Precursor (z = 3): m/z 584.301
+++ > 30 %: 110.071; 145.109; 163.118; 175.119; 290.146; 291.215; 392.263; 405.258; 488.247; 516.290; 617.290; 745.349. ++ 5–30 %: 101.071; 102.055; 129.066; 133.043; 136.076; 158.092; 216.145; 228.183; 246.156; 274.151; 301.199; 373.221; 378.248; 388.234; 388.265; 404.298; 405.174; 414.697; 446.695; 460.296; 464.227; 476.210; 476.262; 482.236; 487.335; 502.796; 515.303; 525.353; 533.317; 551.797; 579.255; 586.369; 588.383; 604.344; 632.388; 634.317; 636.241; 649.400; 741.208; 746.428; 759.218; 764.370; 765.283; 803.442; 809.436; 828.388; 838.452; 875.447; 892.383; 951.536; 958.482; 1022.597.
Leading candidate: [+144.1021]-EVDEQM[+15.9949]LNVQNK[+144.1021]
Match confidence: very high
PTMs: an iTRAQ 4-plex tag on the N-terminus, oxidation on M6 and an iTRAQ 4-plex tag on K12
Elemental formula: C67[13C]6H123N19[15N]2O26S
Theoretical neutral mass: 1749.8811 Da
Bond coverage: 11 of 11
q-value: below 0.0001
Labelled peaks:
* 101.071 = Q immonium
* 102.055 = E immonium
* 145.109 = whole tag
* 246.156 = a1
* 274.151 = b1
* 291.215 = y1
* 373.221 = b2
* 388.234 = y2-NH3
* 405.258 = y2
* 488.247 = b3
* 515.303 = y3-H2O
* 516.290 = y3-NH3
* 533.317 = y3
* 617.290 = b4
* 632.388 = y4
* 745.349 = b5
* 746.428 = y5
* 828.388 = b6-CH4SO
* 892.383 = b6

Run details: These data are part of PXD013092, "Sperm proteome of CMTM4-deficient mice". Source species: Mus musculus. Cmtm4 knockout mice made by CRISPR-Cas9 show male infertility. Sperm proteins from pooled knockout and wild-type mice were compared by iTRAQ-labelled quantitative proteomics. Recorded for this sample: material: sperm; itraq mix: Cmtm4 knockout and wild type. For digestion, trypsin was used. The mass spectrometer used for acquisition was Q Exactive.